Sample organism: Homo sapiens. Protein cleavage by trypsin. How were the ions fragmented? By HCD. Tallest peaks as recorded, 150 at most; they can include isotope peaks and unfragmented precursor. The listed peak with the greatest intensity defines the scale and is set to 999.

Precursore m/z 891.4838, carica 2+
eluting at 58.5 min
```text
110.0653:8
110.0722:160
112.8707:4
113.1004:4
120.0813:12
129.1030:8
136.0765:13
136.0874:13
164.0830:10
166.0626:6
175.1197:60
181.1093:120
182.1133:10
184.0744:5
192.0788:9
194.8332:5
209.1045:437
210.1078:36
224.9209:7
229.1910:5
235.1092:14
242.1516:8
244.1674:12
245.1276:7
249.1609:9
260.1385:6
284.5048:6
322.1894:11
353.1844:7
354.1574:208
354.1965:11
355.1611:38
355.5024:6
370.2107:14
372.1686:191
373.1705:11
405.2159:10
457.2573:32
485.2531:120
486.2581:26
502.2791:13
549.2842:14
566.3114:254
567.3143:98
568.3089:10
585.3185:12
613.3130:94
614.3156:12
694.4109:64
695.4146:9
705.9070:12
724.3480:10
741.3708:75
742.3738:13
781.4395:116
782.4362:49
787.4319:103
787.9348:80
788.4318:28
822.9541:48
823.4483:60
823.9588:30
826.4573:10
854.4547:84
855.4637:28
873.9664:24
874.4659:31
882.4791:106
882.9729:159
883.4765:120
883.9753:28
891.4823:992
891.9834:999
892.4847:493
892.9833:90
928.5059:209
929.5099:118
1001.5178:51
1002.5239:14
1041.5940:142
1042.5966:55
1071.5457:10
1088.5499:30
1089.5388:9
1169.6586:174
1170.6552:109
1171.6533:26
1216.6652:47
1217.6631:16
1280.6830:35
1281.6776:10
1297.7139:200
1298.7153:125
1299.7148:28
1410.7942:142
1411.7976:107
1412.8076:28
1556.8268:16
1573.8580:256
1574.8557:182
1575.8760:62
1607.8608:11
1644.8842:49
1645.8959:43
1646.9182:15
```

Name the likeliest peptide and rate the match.
1) HAYLQQLFSKPFFR 99%

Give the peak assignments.
imm. H (110.0722) | imm. F (120.0813) | imm. Y (136.0765) | y1 (175.1197) | a2 (181.1093) | a2 isotope (182.1133) | b2 (209.1045) | b2 isotope (210.1078) | internal AY (235.1092) | internal LQ (242.1516) | internal PF (245.1276) | y2 (322.1894) | b3-H2O (354.1574) | b3-H2O isotope (355.1611) | internal LQQ (370.2107) | b3 (372.1686) | b3 isotope (373.1705) | internal YLQ (405.2159) | a4 (457.2573) | b4 (485.2531) | b4 isotope (486.2581) | y4-NH3 (549.2842) | y4 (566.3114) | y4 isotope (567.3143) | a5 (585.3185) | b5 (613.3130) | b5 isotope (614.3156) | y5 (694.4109) | y5 isotope (695.4146) | y11^2 (705.9070) | b6-NH3 (724.3480) | b6 (741.3708) | b6 isotope (742.3738) | y6 (781.4395) | y6 isotope (782.4362) | y12^2 (787.4319) | y12^2 isotope (787.9348) | y12^2 2nd isotope (788.4318) | y13^2 (822.9541) | y13^2 isotope (823.4483) | a7 (826.4573) | b7 (854.4547) | b7 isotope (855.4637) | prec-H2O^2 (882.4791) | prec-NH3^2 (882.9729) | prec-NH3^2 isotope (883.4765) | prec-NH3^2 2nd isotope (883.9753) | prec^2 (891.4823) | prec^2 isotope (891.9834) | prec^2 2nd isotope (892.4847) | prec^2 3rd isotope (892.9833) | y7 (928.5059) | y7 isotope (929.5099) | b8 (1001.5178) | b8 isotope (1002.5239) | y8 (1041.5940) | y8 isotope (1042.5966) | b9 (1088.5499) | y9 (1169.6586) | y9 isotope (1170.6552) | y9 2nd isotope (1171.6533) | b10 (1216.6652) | b10 isotope (1217.6631) | y10-NH3 (1280.6830) | y10-NH3 isotope (1281.6776) | y10 (1297.7139) | y10 isotope (1298.7153) | y10 2nd isotope (1299.7148) | y11 (1410.7942) | y11 isotope (1411.7976) | y11 2nd isotope (1412.8076) | y12-NH3 (1556.8268) | y12 (1573.8580) | y12 isotope (1574.8557) | b13 (1607.8608) | y13 (1644.8842) | y13 isotope (1645.8959)

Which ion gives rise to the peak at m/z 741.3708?
m/z 741.3708 = b6; the first 6 residues (HAYLQQ), charge 1+.

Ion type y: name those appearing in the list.
y1, y2, y4, y5, y6, y7, y8, y9, y10, y11, y12 and y13.

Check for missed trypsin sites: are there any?
It has none.

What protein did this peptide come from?
Chondroitin sulfate synthase 3 (CHSY3, Q70JA7), residues 560 to 573.